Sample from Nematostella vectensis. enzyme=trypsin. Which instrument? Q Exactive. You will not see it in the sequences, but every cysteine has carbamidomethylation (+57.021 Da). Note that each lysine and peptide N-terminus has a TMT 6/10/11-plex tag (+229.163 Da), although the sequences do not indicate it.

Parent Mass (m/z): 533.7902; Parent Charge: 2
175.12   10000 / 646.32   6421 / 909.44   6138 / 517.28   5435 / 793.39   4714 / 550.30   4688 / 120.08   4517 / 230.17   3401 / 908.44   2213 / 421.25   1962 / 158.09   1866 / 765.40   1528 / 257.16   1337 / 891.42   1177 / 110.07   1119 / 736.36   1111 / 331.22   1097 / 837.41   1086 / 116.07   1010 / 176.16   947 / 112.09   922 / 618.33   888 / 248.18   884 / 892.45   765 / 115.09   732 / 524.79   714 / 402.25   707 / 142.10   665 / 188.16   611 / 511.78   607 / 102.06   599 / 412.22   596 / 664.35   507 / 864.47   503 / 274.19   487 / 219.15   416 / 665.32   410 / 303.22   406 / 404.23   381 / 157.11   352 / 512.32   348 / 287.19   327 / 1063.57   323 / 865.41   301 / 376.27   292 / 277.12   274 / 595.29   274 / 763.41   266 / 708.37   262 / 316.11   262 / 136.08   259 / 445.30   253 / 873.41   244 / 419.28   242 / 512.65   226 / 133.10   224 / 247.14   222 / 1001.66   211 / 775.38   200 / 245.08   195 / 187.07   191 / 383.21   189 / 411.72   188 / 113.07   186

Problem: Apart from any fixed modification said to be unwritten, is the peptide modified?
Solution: No, there is none to report.

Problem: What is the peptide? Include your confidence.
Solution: TADEFVR [near certain]

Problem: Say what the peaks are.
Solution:
102.06,E immonium
112.09,R-17 immonium
120.08,F immonium
157.11,y1-18
158.09,y1-17
175.12,y1
187.07,internal-AD
219.15,internal-FV-28
230.17,cleaved tag
245.08,internal-DE
247.14,internal-FV
257.16,y2-17
274.19,y2
277.12,internal-EF
303.22,a1
316.11,internal-ADE
331.22,b1
402.25,b2
404.23,y3-17
421.25,y3
517.28,b3
524.79,precursor-18^2+
550.30,y4
618.33,a4
646.32,b4
665.32,y5
736.36,y6
765.40,a5
775.38,b5-18
793.39,b5
892.45,b6

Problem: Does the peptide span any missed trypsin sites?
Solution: Missed sites: 0.

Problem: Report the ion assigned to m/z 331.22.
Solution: m/z 331.22 is due to b1, that is, the first residue (T), charge 1+.